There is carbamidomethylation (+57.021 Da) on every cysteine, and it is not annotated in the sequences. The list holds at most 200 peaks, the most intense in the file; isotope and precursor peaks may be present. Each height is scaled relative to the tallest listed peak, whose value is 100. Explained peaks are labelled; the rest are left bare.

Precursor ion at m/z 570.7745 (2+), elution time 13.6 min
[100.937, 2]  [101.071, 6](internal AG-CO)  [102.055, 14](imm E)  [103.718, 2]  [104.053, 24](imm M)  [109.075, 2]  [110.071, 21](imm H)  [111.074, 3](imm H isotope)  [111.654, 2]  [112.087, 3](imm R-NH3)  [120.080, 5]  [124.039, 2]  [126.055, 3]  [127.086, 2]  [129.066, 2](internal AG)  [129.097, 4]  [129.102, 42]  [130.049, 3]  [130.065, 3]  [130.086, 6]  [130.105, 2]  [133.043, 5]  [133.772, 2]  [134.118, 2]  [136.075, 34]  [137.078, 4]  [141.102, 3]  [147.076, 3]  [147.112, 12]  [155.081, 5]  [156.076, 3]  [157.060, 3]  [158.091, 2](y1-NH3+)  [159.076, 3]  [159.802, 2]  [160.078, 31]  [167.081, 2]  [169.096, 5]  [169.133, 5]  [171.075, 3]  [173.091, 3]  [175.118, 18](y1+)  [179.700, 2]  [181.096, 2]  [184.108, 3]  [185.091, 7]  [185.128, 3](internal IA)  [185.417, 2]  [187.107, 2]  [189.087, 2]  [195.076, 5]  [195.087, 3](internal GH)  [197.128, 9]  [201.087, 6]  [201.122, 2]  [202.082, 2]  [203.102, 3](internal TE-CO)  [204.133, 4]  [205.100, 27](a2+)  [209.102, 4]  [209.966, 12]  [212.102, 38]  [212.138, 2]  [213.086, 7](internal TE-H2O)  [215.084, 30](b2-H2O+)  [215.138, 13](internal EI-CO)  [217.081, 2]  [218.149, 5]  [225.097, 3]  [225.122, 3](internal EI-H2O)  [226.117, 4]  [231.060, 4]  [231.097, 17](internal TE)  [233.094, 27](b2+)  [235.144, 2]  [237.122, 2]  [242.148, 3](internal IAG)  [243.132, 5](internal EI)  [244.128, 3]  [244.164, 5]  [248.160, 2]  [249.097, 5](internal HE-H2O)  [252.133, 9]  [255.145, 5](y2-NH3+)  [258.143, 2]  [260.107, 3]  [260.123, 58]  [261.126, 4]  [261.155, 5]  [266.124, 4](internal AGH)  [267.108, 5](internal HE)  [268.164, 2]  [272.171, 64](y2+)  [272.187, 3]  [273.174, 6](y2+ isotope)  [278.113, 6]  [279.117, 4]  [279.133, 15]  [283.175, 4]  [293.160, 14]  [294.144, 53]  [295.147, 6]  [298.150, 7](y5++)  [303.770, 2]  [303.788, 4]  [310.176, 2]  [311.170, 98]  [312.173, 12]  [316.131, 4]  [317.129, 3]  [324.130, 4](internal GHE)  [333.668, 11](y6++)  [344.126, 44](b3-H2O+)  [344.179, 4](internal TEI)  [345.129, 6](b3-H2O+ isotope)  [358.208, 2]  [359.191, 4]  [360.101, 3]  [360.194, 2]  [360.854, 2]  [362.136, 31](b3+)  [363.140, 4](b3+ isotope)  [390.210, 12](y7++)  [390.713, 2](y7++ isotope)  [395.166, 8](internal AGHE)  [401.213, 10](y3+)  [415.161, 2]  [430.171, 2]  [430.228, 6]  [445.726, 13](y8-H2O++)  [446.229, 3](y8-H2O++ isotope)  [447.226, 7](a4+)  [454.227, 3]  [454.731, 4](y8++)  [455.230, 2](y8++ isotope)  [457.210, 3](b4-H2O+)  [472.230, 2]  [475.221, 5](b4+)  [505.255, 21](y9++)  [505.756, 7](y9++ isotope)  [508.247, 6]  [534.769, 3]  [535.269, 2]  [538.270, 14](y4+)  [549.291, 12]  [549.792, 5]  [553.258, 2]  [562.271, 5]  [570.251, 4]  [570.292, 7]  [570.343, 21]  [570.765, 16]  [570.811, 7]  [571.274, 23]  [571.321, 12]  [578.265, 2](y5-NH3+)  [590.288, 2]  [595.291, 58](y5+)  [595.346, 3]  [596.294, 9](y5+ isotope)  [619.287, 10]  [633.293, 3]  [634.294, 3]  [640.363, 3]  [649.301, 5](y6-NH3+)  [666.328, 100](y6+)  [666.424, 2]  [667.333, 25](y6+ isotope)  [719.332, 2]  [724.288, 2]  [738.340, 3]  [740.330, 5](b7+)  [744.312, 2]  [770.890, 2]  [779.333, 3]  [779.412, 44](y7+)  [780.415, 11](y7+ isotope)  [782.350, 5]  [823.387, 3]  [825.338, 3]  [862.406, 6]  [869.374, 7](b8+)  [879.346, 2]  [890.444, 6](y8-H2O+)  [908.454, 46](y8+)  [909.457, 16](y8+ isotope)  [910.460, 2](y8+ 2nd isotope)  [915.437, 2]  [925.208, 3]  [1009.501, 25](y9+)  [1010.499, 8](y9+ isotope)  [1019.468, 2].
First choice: MTEIAGHEPR (high)
Mods: none; Formula: C47H77N15O16S; Precursor error: -4.3 ppm; Bonds covered: 9 of 9; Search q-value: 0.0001; Measured neutral mass: 1139.534 Da; Termini: one end was not made by the enzyme; Residues the ladder does not order: none

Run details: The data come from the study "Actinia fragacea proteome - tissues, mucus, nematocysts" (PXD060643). The sample was sourced from Actinia fragacea. Sample conditions: extract: SDT buffer protein extract, trypsin digest. The proteins underwent trypsin digestion. Spectra were acquired by HCD fragmentation; the instrument was Q Exactive HF.